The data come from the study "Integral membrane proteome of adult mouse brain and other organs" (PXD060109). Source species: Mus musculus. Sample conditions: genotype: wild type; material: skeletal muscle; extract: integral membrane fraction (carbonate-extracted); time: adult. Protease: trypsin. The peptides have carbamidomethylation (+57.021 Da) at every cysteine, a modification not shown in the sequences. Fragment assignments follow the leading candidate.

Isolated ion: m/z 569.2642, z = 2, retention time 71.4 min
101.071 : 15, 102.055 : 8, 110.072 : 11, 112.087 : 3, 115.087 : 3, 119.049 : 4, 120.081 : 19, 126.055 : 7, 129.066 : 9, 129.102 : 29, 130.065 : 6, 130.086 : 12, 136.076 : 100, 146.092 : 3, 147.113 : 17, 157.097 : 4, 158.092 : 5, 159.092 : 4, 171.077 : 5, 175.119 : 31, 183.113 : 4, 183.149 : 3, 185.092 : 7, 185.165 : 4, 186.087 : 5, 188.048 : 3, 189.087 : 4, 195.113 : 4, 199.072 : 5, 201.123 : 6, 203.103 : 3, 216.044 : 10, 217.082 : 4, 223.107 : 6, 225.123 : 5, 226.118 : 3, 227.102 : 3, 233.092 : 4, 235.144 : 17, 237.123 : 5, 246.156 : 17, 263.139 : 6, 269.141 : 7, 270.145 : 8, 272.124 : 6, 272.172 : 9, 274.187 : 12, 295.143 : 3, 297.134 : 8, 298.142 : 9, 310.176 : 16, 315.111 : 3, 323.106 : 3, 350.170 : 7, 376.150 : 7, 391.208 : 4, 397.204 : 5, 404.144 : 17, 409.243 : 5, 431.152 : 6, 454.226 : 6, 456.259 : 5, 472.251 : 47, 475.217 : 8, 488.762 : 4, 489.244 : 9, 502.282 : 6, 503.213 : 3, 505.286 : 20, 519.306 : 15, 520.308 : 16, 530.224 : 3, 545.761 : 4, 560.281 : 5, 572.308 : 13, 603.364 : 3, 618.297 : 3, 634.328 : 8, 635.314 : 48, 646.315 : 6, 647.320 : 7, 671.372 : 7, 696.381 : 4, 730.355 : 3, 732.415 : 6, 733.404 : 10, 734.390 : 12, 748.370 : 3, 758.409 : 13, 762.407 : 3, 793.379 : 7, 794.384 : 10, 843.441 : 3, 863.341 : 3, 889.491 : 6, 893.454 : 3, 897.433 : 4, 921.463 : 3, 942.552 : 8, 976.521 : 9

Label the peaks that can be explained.
175.119 -> y1, 246.156 -> y2, 472.251 -> y4, 635.314 -> y5, 404.144 -> b3, 503.213 -> b4, 158.092 -> y1-NH3, 376.150 -> a3, 475.217 -> a4, 101.071 -> immonium Q, 102.055 -> immonium E, 112.087 -> immonium R-NH3, 136.076 -> immonium Y

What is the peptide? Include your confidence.
[Gln->pyro-Glu]-QEYVYPEAR (confidence 99%)
Another precursor seems to contribute: ESYSVYVYK, 2+, precursor 569.28. Ions: 147.113 -> y1, 217.082 -> b2, 310.176 -> y2, 409.243 -> y3, 572.308 -> y4, 671.372 -> y5, 758.409 -> y6